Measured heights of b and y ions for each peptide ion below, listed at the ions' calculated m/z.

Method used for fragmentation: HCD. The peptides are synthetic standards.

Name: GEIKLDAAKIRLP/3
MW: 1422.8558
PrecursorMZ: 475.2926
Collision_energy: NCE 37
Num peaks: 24
116.07 180 y1
187.07 300 b2
229.15 50 y2
300.16 120 b3
313.72 130 y5²⁺
349.24 100 y6²⁺
384.76 170 y7²⁺
385.26 290 y3
428.25 100 b4
442.27 170 y8²⁺
498.34 999 y4
498.81 240 y9²⁺
541.33 70 b5
562.86 470 y10²⁺
598.36 10 b11²⁺
619.40 70 y11²⁺
626.43 549 y5
656.36 130 b6
697.47 260 y6
727.40 60 b7
768.51 280 y7
798.44 20 b8
883.54 330 y8
996.62 250 y9

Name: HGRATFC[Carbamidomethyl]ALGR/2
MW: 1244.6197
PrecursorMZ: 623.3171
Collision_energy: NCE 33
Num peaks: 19
175.12 999 y1
195.09 280 b2
232.14 140 y2
351.19 220 b3
415.69 150 b7²⁺
422.23 60 b4
451.21 649 b8²⁺
507.75 250 b9²⁺
526.28 180 y9²⁺
536.26 220 b10²⁺
554.79 320 y10²⁺
576.29 90 y5
670.34 110 b6
723.36 180 y6
824.41 220 y7
895.45 709 y8
901.41 280 b8
1014.49 170 b9
1071.52 470 b10

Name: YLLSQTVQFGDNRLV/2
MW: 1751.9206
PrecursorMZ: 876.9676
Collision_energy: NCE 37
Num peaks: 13
277.15 949 b2
387.27 70 y3
390.24 50 b3
501.31 999 y4
616.34 70 y5
673.36 350 y6
820.43 460 y7
948.49 549 y8
1047.56 380 y9
1148.61 490 y10
1276.66 160 y11
1363.70 430 y12
1476.78 190 y13

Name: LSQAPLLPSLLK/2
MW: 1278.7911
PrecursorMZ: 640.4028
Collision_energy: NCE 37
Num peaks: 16
147.11 70 y1
201.12 70 b2
260.20 90 y2
329.18 130 b3
373.28 50 y3
400.22 90 b4
440.80 110 y8²⁺
460.31 50 y4
497.27 10 b5
557.37 999 y5
610.36 10 b6
670.45 210 y6
783.53 70 y7
880.59 529 y8
951.62 120 y9
1166.71 10 y11

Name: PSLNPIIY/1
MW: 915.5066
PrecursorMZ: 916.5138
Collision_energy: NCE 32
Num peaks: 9
185.09 170 b2
295.17 210 y2
298.18 170 b3
412.22 999 b4
505.30 300 y4
509.27 420 b5
619.34 30 y5
622.36 370 b6
735.44 170 b7